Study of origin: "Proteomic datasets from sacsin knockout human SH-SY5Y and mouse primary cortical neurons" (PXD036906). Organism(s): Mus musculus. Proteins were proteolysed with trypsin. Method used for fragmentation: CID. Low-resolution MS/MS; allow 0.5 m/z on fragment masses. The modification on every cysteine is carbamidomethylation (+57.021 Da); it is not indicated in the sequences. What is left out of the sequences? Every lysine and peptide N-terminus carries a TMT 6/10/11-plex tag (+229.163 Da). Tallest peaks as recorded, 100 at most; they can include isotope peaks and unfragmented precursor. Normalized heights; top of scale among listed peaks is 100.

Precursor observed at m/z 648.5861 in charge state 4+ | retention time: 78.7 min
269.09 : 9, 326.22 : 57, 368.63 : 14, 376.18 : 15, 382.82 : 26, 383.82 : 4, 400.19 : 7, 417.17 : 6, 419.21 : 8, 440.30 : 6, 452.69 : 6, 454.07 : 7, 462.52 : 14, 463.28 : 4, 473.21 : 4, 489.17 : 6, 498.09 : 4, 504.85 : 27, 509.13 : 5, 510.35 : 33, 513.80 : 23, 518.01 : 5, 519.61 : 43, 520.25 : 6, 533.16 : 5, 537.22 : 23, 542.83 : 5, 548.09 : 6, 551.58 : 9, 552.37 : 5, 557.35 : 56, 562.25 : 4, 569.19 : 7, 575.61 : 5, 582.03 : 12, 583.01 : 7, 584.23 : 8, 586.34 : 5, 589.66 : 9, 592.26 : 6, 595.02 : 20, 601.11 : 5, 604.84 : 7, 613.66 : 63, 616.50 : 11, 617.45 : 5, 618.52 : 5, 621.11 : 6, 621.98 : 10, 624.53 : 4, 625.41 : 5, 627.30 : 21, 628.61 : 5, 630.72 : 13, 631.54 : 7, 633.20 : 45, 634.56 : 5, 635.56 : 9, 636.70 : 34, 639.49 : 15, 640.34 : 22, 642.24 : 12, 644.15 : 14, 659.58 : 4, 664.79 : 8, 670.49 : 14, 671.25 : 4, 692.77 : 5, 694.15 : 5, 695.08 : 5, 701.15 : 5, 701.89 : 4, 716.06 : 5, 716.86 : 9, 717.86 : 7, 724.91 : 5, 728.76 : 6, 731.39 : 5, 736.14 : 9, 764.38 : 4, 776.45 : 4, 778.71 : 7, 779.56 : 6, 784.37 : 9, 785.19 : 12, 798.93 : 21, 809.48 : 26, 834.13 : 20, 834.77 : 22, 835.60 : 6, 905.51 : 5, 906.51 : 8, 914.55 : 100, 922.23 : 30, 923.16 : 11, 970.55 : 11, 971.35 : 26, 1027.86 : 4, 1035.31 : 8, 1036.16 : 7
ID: GLHNLCAYCTHILNLYFPR (confidence 0.99)
Modifications: only the fixed ones; Theoretical neutral mass: 2590.3140 Da; Matched intensity: 40%; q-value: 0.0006; Source protein: Metaxin-1 (Mtx1, P47802); Protein positions: 226-244; Species: Mus musculus; Observed mass: 2590.315 Da; Order taken from the database: G1-L2, C6-A7, Y8-H11, N14-L15, F17-R19
Ion assignments: 914.55 y_14^2+ | 326.22 b_4^2+ | 557.35 b_12^3+ | 633.20 b_14^3+ or b_4-H2O | 519.61 b_11^3+ | 922.23 y_7 | 971.35 y_15^2+ | 382.82 b_5^2+ | 809.48 y_6 | 537.22 b_3 | 798.93 y_12^2+ | 644.15 precursor-H2O^4+ | 582.03 y_4 | 923.16 y_7 13C | 269.09 b_3^2+ | 419.21 y_3 | 400.19 b_2 | 764.38 b_5